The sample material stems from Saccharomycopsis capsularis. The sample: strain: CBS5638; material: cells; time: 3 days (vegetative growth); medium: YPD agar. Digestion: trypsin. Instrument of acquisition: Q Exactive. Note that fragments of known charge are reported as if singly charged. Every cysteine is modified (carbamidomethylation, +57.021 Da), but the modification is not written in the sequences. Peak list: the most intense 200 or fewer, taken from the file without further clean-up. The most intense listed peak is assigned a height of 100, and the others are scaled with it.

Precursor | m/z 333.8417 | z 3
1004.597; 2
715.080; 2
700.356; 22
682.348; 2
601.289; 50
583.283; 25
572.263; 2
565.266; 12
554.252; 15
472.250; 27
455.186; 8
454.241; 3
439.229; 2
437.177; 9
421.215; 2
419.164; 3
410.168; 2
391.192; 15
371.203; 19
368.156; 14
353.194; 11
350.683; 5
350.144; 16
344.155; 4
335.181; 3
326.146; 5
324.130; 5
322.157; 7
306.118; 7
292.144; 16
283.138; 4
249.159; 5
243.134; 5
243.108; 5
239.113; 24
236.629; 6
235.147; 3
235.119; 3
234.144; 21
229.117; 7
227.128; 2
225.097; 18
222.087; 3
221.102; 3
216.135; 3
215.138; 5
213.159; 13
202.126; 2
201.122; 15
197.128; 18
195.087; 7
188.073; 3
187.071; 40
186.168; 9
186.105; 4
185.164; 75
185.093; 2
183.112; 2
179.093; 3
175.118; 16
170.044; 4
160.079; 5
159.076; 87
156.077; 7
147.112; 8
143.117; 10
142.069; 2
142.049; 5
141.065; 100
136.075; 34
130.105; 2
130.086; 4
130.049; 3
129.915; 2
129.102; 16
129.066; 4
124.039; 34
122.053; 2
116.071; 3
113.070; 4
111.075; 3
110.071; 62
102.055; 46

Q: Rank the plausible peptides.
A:
* GELVETHSK | 99%

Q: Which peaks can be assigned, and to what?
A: 147.112 y1+; 234.144 y2+; 371.203 y3+; 186.105 y3++; 472.250 y4+; 236.629 y4++; 601.289 y5+; 700.356 y6+; 350.683 y6++; 187.071 b2+; 129.102 y1-H2O+; 130.086 y1-NH3+; 216.135 y2-H2O+; 353.194 y3-H2O+; 454.241 y4-H2O+; 583.283 y5-H2O+; 292.144 y5-H2O++; 682.348 y6-H2O+; 159.076 a2+; 326.146 internal THS; 350.144 internal ETH-H2O; 368.156 internal ETH; 455.186 internal ETHS; 102.055 immonium E; 110.071 immonium H; 111.075 immonium H M+1; 160.079 a2+ M+1; 188.073 b2+ M+1; 235.147 y2+ M+1